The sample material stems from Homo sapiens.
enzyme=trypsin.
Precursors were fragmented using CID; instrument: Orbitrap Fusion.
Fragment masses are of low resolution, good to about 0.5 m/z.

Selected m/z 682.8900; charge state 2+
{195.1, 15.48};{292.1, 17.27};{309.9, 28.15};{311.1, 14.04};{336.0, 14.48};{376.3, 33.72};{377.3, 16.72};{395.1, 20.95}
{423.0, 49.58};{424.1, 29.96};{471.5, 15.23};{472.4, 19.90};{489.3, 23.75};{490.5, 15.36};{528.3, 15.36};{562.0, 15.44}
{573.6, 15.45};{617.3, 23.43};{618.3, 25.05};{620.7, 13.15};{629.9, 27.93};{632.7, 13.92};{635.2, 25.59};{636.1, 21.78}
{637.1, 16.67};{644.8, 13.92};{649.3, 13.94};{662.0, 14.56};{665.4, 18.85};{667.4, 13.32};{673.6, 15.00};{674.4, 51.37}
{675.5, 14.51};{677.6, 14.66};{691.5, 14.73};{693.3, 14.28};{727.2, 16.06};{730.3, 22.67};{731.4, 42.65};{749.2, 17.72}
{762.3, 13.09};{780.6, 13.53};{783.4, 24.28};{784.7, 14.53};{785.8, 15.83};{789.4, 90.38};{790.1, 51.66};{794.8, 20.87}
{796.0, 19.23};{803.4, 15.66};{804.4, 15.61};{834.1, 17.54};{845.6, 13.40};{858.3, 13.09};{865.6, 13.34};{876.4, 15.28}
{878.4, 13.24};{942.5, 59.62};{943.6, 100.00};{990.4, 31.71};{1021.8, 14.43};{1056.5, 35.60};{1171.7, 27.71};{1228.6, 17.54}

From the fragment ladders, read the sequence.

Precursor (2+) at m/z 682.8900: neutral mass 1363.765 Da.

y fragments, read from the C-terminus, starting with one water and one proton (19.018):
y1 376.3: +357.3 = K(+229.16)
y2 489.3: +113.0 = L/I
y3 617.3: +128.0 = Q
y4 730.3: +113.0 = L/I
y5 845.6: +115.3 = D
y6 942.5: +96.9 = P
Subtracting the last y ion from MH+: 422.3 = an unresolved gap

From the N-terminus, the b series, with one proton (1.007) as its origin:
b2 195.1: +194.1 = a gap, perhaps G + H, or P + P
b3 309.9: +114.8 = D
b4 423.0: +113.1 = L/I
b6 635.2: +212.2 = a gap, perhaps D + P, or L/I + V
b8 876.4: +241.2 = a gap, perhaps L/I + Q
Delta mass, final b ion to full peptide (MH+ minus water): 470.4 = a gap, perhaps K(+229.16) + L/I

The steps fix <gap 194.1>DLPDLQLK(tmt), where a mass stands for residues that they leave open. L is written for L/I.

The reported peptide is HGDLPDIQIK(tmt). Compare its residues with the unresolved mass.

194.1: HG, 194.080 by calculation
Peptide mass: 1363.766 Da (calculated).

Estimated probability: 0.99
Fragment matches: y6+ = 942.5, b4+ = 423.0, y1+ = 376.3, b3+ = 309.9, b6+ = 635.2, y2+ = 489.3, y3+ = 617.3, y4+ = 730.3, a4+ = 395.1, b3-H2O+ = 292.1, b2+ = 195.1, y7++ = 528.3, b8+ = 876.4, y5+ = 845.6, b8-H2O+ = 858.3